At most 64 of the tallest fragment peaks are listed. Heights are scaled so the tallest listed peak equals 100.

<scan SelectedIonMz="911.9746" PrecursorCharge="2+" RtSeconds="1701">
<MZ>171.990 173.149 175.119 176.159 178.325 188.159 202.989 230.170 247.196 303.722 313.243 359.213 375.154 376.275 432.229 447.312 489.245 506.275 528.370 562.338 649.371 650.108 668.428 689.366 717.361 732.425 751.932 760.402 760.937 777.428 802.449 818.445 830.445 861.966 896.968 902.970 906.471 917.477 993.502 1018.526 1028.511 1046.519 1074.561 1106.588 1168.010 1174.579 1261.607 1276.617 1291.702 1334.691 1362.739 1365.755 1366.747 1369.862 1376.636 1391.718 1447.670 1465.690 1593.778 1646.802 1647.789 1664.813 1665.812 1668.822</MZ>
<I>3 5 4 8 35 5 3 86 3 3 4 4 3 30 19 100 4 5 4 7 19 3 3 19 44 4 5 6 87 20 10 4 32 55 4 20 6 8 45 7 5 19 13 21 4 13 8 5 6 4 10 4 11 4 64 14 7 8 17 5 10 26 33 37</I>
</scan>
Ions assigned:
- 376.28: y1
- 447.31: y2
- 562.34: y3
- 649.37: y4
- 777.43: y5
- 906.47: y6
- 993.50: y7
- 1106.59: y8
- 1334.69: y9
- 1391.72: y10
- 432.23: b2
- 489.25: b3
- 717.36: b4
- 830.45: b5
- 917.48: b6
- 1046.52: b7
- 1174.58: b8
- 1261.61: b9
- 1376.64: b10
- 1447.67: b11
- 760.40: y5-NH3
- 1028.51: b7-H2O
- 689.37: a4
- 802.45: a5
- 1018.53: a7
- 902.97: p-H2O²⁺
- 230.17: intact tag
Assignment: (+229.16)-SDGK(+100.02)ISEQSDAK(+229.16)
Probability correct: 0.90
Close rivals: none
Chemical formula: C70[13C]8H129N17[15N]2O30
Calculated mass: 1821.9362 Da
Intensity explained: 59%
Cleavages seen: 10 of 11
Protein: ATP synthase F(1) complex subunit alpha, mitochondrial (Atp5f1a, Q03265)
Residues: 528-539
Species: Mus musculus
Stretches of unproven order: S1-D2

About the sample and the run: Sampled organism(s): Mus musculus. The peptides come from proteins digested with trypsin. The instrument in this experiment was Orbitrap Fusion Lumos.